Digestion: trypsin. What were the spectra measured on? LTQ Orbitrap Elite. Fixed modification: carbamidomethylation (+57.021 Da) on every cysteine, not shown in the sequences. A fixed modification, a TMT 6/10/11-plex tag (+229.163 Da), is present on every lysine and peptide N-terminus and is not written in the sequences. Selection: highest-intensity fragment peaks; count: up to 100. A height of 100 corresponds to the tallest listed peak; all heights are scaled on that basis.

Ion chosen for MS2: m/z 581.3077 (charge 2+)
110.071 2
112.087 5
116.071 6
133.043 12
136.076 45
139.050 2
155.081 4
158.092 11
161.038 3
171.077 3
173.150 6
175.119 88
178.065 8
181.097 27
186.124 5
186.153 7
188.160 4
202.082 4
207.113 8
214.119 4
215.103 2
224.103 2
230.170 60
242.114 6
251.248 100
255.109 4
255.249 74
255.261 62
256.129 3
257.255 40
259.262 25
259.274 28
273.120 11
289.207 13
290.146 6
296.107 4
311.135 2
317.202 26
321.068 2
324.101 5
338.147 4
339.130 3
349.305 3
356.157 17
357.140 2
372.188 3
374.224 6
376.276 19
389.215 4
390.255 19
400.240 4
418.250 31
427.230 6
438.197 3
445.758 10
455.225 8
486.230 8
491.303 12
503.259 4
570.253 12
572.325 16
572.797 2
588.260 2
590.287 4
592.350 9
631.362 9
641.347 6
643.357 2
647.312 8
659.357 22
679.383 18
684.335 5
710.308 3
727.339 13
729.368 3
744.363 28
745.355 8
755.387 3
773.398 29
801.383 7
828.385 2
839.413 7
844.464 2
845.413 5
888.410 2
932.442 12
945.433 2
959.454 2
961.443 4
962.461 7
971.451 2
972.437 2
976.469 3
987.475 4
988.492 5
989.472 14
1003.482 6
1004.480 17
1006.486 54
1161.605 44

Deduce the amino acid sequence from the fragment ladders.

The precursor is at m/z 581.3077, its charge is 2+, and its neutral mass is 1160.601 Da.

y series from the C-terminal end, starting value H2O + H+ (19.018):
y1 175.119: +156.101 = R
y2 290.146: +115.027 = D
y3 389.215: +99.069 = V
y4 503.259: +114.044 = N
y5 590.287: +87.028 = S
y6 647.312: +57.025 = G
y7 744.363: +97.051 = P
y8 845.413: +101.050 = T
Going from the last y ion to the whole peptide (MH+): 316.20 = S with the terminal +229.16

Take a proton (1.007) as the start and read the b series from the N-terminus:
b1 317.202: +316.195 = S with the terminal +229.16
b2 418.250: +101.048 = T
b4 572.325: +154.075 = a gap consistent with G + P
b5 659.357: +87.032 = S
b6 773.398: +114.041 = N
From the last b ion to the whole peptide (MH+ - H2O): 370.20 = an open gap

Peptide match STPGSNVDR; calc. mass 1160.599 Da.

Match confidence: 0.99
Fragment annotation: 175.119 (y1), 230.170 (whole tag), 1161.605 (prec), 418.250 (b2), 773.398 (b6), 744.363 (y7), 317.202 (b1), 659.357 (b5), 390.255 (a2), 356.157 (int. PGSN), 572.325 (b4), 727.339 (y7-NH3), 289.207 (a1), 570.253 (int. PGSNVD), 273.120 (y2-NH3), 158.092 (y1-NH3), 631.362 (a5), 455.225 (int. PGSNV), 647.312 (y6), 486.230 (y4-NH3), 641.347 (b5-H2O), 242.114 (int. PGS), 290.146 (y2), 845.413 (y8), 112.087 (immonium R-NH3), 389.215 (y3), 590.287 (y5), 503.259 (y4), 400.240 (b2-H2O), 256.129 (int. TPG), 372.188 (y3-NH3), 755.387 (b6-H2O), 572.797 (prec-NH3²⁺), 828.385 (y8-NH3), 224.103 (int. PGS-H2O)